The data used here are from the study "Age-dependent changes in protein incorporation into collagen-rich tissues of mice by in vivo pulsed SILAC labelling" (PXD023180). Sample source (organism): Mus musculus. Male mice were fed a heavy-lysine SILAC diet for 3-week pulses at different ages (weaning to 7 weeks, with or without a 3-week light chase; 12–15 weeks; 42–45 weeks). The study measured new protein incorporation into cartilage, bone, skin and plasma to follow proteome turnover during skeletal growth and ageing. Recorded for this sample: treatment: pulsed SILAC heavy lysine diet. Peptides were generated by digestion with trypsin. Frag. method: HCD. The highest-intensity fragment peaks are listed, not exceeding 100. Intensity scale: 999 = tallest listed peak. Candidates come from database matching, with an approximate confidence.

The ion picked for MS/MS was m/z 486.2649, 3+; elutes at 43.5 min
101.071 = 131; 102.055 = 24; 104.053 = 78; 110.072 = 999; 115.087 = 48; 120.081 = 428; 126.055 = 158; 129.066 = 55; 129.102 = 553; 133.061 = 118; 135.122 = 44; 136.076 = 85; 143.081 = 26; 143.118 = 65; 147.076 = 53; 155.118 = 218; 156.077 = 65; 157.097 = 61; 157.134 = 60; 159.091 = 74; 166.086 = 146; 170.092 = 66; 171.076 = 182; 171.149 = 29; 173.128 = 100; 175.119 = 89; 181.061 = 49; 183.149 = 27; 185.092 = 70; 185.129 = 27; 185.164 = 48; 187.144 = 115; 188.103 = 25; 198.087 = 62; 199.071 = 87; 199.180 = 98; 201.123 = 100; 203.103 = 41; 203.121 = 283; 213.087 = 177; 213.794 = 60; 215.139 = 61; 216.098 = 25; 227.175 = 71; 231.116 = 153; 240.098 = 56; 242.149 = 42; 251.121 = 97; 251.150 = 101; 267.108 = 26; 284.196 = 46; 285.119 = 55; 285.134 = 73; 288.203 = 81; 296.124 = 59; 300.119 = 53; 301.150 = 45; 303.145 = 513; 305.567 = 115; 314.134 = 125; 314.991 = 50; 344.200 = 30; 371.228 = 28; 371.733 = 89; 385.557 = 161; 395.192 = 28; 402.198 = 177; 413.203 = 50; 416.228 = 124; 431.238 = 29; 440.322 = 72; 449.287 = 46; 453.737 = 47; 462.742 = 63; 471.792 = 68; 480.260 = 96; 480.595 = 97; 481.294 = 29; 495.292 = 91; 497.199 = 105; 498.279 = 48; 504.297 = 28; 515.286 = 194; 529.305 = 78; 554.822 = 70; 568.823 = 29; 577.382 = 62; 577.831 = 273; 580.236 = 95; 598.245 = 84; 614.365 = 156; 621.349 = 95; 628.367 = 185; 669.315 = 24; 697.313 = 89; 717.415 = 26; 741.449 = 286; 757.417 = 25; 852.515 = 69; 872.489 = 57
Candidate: QSSPDTVKVVIHF
Estimated confidence: 99%
Modified residues: none
Share of listed intensity explained: 41%
Bonds covered: 9 of 12
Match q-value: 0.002
Protein: Collagen alpha-3(VI) chain (Col6a3, E9PWQ3)
Residues: 1936-1948
Species: Mus musculus
Observed mass: 1455.773 Da
Cleavage: one end was not made by the enzyme
Order not shown by the fragments: Q1-S2, T6-V7
Ions assigned: 101.071 = a1, 110.072 = immonium H, 120.081 = immonium F, 166.086 = y1, 188.103 = a2, 198.087 = b2-H2O, 199.071 = b2-NH3, 216.098 = b2, 285.119 = b3-H2O, 285.134 = y2-H2O, 296.124 = internal-PDT-H2O, 300.119 = internal-SPD, 303.145 = y2, 314.134 = internal-PDT, 371.733 = y6++, 385.557 = y10+++, 413.203 = internal-PDTV, 416.228 = y3, 440.322 = internal-KVVI, 449.287 = internal-VVIH, 462.742 = b9-H2O++, 471.792 = y8++, 480.260 = precursor-H2O+++, 480.595 = precursor-H2O+++ 13C, 497.199 = b5-H2O, 529.305 = y9++, 568.823 = b11-H2O++, 598.245 = b6-H2O, 614.365 = y5, 621.349 = y11++, 697.313 = b7-H2O